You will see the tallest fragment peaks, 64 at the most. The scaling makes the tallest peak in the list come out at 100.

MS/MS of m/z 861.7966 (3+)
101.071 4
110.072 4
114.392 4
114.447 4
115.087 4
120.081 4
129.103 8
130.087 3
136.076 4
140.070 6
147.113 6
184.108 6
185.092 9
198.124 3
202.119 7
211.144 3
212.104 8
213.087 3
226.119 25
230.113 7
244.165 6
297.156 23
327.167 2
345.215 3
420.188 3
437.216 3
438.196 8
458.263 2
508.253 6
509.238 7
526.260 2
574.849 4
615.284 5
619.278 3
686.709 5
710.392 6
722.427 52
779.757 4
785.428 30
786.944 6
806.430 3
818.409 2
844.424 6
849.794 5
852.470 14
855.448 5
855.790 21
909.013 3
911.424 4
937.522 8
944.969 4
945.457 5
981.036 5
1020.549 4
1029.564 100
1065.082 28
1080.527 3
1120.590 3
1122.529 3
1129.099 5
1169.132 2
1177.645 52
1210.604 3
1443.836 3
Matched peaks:
574.849,y10(2+)
1443.836,y13
722.427,y13(2+)
786.944,y14(2+)
852.470,y15(2+)
909.013,y16(2+)
937.522,y17(2+)
981.036,y18(2+)
1029.564,y19(2+)
1065.082,y20(2+)
1129.099,y21(2+)
1177.645,y22(2+)
785.428,y22(3+)
230.113,b2
327.167,b3
526.260,b5
1020.549,y19-H2O(2+)
1120.590,y21-NH3(2+)
1169.132,y22-NH3(2+)
212.104,b2-H2O
213.087,b2-NH3
437.216,b4-H2O
438.196,b4-NH3
508.253,b5-H2O
509.238,b5-NH3
1122.529,b11-H2O
101.071,a1
202.119,a2
855.790,precursor-H2O(3+)
185.092,internal-PS
198.124,internal-PQ-CO
226.119,internal-PQ
297.156,internal-PQA
615.284,internal-PSGLME
ID: QTPQAPSGLMEPPTPVTPVVQRPR - 0.90
PTMs: none | Theoretical neutral mass: 2582.3639 Da | Matched intensity: 79% | Cleavages seen: 11 of 23 | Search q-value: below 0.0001 | Protein match: Synapsin-3 (Syn3, Q8JZP2) | Protein's organism: Mus musculus | Observed mass: 2582.368 Da

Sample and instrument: The sample derives from Mus musculus. The sample: strain: C57BL/10J; extract: SDS lysate, MED FASP LysC and trypsin digest. Protease: trypsin. For these measurements the instrument was Q Exactive HF and fragmentation was done by HCD.